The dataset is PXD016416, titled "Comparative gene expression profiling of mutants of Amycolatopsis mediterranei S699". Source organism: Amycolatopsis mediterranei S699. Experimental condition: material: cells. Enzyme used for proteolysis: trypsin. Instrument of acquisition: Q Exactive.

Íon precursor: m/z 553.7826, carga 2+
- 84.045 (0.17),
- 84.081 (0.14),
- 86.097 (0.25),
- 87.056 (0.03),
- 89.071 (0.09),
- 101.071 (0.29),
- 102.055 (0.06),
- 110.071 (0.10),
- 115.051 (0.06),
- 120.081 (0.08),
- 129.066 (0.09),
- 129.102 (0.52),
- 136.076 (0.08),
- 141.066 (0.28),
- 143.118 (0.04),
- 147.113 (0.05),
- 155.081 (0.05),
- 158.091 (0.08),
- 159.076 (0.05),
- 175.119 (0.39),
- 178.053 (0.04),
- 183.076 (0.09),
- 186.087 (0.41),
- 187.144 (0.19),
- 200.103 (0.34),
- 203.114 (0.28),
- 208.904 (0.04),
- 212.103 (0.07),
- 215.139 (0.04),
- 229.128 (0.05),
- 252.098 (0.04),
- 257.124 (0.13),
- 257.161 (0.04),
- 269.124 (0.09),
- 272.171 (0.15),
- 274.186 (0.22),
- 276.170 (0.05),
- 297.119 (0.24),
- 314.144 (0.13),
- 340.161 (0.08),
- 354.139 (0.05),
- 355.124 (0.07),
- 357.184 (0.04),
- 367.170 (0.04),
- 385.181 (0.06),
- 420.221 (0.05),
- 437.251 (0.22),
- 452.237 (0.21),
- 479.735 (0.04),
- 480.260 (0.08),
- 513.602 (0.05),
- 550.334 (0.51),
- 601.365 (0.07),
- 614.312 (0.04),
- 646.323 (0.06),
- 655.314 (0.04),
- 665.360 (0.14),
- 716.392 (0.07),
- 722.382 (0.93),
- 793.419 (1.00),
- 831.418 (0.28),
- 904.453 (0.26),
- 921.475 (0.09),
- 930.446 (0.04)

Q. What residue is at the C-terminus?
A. Arginine (R)

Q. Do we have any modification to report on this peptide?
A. No.

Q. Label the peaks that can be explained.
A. {"175.12": "y1", "274.19": "y2", "437.25": "y3", "550.33": "y4", "665.36": "y5", "722.38": "y6", "793.42": "y7", "921.48": "y8", "115.05": "b2", "186.09": "b3", "314.14": "b4", "385.18": "b5", "257.16": "y2-NH3", "420.22": "y3-NH3", "904.45": "y8-NH3", "452.24": "y8-H2O++", "297.12": "b4-NH3", "367.17": "b5-H2O", "87.06": "a2", "158.09": "a3", "129.07": "int(GA)", "200.10": "int(AQ)", "257.12": "int(GAQ)", "84.05": "Imm-Q-NH3", "86.10": "Imm-L/I", "101.07": "Imm-Q", "136.08": "Imm-Y"}

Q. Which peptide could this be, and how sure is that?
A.
1. GGAQAGDLYVR (confident)